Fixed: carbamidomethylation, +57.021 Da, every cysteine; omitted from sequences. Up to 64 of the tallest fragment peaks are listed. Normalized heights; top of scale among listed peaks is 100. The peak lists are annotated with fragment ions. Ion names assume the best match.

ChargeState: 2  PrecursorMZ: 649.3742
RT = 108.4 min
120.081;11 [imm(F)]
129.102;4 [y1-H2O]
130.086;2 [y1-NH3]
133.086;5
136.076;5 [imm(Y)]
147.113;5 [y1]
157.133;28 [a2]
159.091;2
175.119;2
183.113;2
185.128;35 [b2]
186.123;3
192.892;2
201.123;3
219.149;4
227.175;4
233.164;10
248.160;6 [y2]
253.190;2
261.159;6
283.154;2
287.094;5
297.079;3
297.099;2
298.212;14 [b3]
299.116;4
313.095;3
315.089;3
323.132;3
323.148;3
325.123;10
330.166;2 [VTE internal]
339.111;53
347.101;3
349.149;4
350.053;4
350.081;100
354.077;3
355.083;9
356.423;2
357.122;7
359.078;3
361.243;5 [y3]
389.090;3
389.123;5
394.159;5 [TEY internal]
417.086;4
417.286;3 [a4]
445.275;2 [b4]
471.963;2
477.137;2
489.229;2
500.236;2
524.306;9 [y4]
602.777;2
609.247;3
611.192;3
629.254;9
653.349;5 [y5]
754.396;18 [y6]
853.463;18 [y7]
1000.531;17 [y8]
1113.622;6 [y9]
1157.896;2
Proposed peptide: ALLFVTEYLTK
ID confidence: near certain, 99%
Modified residues: none; Calculated mass: 1296.7329 Da; Error: +0.7 ppm; Matched intensity: 39%; Backbone bonds with an ion: 9 of 10; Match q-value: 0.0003; Protein match: Exportin-T (XPOT, O43592); Location: 110-120

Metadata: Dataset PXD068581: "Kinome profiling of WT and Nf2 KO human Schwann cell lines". The sample originates from Homo sapiens. Kinome profiling of an immortalized human Schwann cell line (02.3 2lambda) comparing a control line with three NF2 knockout clones generated by CRISPR-Cas9, to find kinases altered by NF2 loss in schwannoma models. Kinases were enriched by multiplexed inhibitor beads and measured by LC-MS/MS. The sample: strain: hTERT ipn02.3 2lambda Schwann cell line; material: cultured Schwann cells; genotype: NF2 knockout; clone: NF2 knockout clone 3; medium: DMEM with 10% fetal bovine serum; extract: multiplexed kinase inhibitor bead (MIB) enrichment. The peptides come from proteins digested with trypsin. Fragment spectra were generated by HCD and measured on Q Exactive HF.